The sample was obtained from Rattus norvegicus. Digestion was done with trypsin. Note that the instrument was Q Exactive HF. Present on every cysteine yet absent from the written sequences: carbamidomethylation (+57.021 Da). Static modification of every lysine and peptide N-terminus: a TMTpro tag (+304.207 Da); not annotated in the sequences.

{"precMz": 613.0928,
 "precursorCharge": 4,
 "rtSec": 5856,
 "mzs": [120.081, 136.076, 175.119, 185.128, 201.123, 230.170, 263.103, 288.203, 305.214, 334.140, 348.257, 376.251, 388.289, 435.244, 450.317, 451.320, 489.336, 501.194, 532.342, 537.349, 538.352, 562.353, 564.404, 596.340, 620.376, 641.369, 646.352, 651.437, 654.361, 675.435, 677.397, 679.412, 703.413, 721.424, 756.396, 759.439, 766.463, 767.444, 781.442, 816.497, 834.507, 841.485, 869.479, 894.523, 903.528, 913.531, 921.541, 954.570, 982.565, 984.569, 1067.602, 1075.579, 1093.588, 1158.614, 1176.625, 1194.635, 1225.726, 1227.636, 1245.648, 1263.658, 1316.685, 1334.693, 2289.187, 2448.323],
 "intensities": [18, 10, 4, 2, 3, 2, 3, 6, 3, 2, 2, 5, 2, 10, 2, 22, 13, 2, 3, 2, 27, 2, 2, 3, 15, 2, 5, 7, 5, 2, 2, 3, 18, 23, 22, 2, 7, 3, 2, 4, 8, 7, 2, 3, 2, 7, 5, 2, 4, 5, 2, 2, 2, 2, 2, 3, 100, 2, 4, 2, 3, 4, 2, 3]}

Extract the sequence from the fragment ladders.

Precursor m/z 613.0928, charge 4+, neutral mass 2448.342 Da.

We read the y series from the C-terminus, starting from water plus a proton (19.018):
y1 451.320: +432.302 = K(+304.21)
y2 538.352: +87.032 = S
y3 651.437: +113.085 = L/I
y4 766.463: +115.026 = D
y5 913.531: +147.068 = F
y6 984.569: +71.038 = A
The gap from the last y ion to the whole peptide (MH+) is 1464.78, which corresponds to an open gap

With a proton (1.007) as the starting point, the b ladder from the N-terminus reads:
b1 376.251: +375.244 = A with the terminal +304.21
b2 489.336: +113.085 = L/I
b3 620.376: +131.040 = M
b4 721.424: +101.048 = T
b5 834.507: +113.083 = L/I
b6 921.541: +87.034 = S
b8 1093.588: +172.047 = possibly D + G
b9 1194.635: +101.047 = T

The complement of y 984.569 lies 271.15 from b 1194.635: an open gap

So far the sequence reads ALMTLS(172.047 Da)T(271.15 Da)AFDLSK, with masses in place of the unread parts. Mass does not tell L from I, so L stands for either.

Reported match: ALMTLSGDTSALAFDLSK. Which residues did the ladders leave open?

172.047: GD, 172.048 by calculation
271.15: SAL, 271.153 by calculation
Calculated mass 2448.343 Da; observed 2448.342 Da.

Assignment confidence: 0.99
Fragment ions: 120.08 -> imm(F); 185.13 -> int. AL; 201.12 -> int. LS; 263.10 -> int. FD; 305.21 -> cleaved tag; 334.14 -> int. AFD; 348.26 -> a1; 376.25 -> b1; 451.32 -> y1; 489.34 -> b2; 538.35 -> y2; 620.38 -> b3; 651.44 -> y3; 703.41 -> b4-H2O; 721.42 -> b4; 756.40 -> y12-NH3^2+; 766.46 -> y4; 816.50 -> b5-H2O; 834.51 -> b5; 903.53 -> b6-H2O; 913.53 -> y5; 921.54 -> b6; 984.57 -> y6; 1075.58 -> b8-H2O; 1093.59 -> b8; 1176.63 -> b9-H2O; 1194.64 -> b9; 1263.66 -> b10-H2O; 1334.69 -> b11-H2O